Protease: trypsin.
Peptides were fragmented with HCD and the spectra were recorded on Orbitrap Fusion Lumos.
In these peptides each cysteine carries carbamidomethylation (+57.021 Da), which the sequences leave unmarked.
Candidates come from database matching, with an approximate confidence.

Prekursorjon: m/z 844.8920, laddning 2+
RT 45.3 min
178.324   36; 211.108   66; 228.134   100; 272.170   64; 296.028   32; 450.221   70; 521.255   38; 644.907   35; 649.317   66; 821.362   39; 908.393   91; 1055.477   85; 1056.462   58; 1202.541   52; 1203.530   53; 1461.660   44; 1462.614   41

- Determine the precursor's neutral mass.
  Result 1687.769 Da; calc: (m/z − 1.00728) × 2.

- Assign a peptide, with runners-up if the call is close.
  VQSTAFFSGDQASTDK (very strong, 99%)

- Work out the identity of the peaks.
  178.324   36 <n/a>; 211.108   66 <b(2)-NH3+>; 228.134   100 <b(2)+>; 272.170   64 <n/a>; 296.028   32 <n/a>; 450.221   70 <y(4)+>; 521.255   38 <y(5)+>; 644.907   35 <n/a>; 649.317   66 <y(6)+>; 821.362   39 <y(8)+>; 908.393   91 <y(9)+>; 1055.477   85 <y(10)+>; 1056.462   58 <n/a>; 1202.541   52 <y(11)+>; 1203.530   53 <n/a>; 1461.660   44 <y(14)+>; 1462.614   41 <n/a>

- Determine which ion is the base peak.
  m/z 228.134: b(2)+, the first 2 residues (VQ), charge 1+.

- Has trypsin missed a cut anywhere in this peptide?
  No missed sites.

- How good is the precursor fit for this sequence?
  Theoretical m/z 844.8917; mass error +0.3 ppm.